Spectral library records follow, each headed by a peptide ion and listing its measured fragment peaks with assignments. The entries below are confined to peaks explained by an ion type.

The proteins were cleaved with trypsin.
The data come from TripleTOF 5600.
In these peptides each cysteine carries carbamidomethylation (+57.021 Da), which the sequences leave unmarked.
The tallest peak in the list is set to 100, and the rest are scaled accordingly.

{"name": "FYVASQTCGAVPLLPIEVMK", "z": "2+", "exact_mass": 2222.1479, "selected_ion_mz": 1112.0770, "peaks": [[283.146, 2, "a2"], [311.136, 4, "b2"], [410.206, 2, "b3"], [439.257, 2, "internal PIEV"], [481.243, 2, "b4"], [506.262, 1, "y4"], [663.411, 2, "internal PLLPIE"], [678.322, 2, "b6-H2O"], [696.330, 2, "b6"], [716.401, 25, "y6"], [797.377, 2, "b7"], [829.488, 4, "y7"], [939.389, 1, "b8-H2O"], [957.421, 2, "b8"], [1039.620, 51, "y9"], [1067.467, 2, "b10-H2O"], [1085.471, 7, "b10"], [1103.074, 2, "precursor-H2O^2"], [1138.692, 10, "y10"], [1166.528, 5, "b11-H2O"], [1184.537, 25, "b11"], [1209.725, 2, "y11"], [1266.750, 5, "y12"], [1426.776, 5, "y13"], [1489.774, 1, "b14-H2O"], [1507.749, 9, "b14"], [1527.830, 7, "y14"], [1655.874, 1, "y15"], [1742.934, 2, "y16"], [2223.158, 100, "precursor"]]}
Reliability: secure, 99%